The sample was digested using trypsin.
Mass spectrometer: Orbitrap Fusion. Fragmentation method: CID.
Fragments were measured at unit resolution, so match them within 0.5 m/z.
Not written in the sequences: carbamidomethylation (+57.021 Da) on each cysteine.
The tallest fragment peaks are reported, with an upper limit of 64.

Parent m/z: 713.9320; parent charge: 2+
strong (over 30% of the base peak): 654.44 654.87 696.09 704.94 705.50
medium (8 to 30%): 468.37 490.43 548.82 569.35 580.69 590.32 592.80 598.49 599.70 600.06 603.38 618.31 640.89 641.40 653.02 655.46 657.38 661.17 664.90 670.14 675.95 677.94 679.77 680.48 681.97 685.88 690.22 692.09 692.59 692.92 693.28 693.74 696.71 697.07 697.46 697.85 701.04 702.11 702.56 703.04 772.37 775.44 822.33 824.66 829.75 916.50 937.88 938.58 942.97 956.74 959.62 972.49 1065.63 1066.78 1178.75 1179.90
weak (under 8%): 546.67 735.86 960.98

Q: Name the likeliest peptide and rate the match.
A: SPIGITGVVLKLET
Estimated confidence: almost certain, 99%
Alternatives: none

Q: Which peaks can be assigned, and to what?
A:
| m/z | ion |
|---|---|
| 468.37 | b5 |
| 490.43 | y4 |
| 569.35 | b6 |
| 603.38 | y5 |
| 654.87 | b13^2 |
| 702.56 | y6 |
| 704.94 | precursor-18^2 |
| 824.66 | b9 |
| 959.62 | y9 |
| 1065.63 | b11 |
| 1178.75 | b12 |

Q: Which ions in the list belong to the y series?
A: y4, y5, y6 and y9.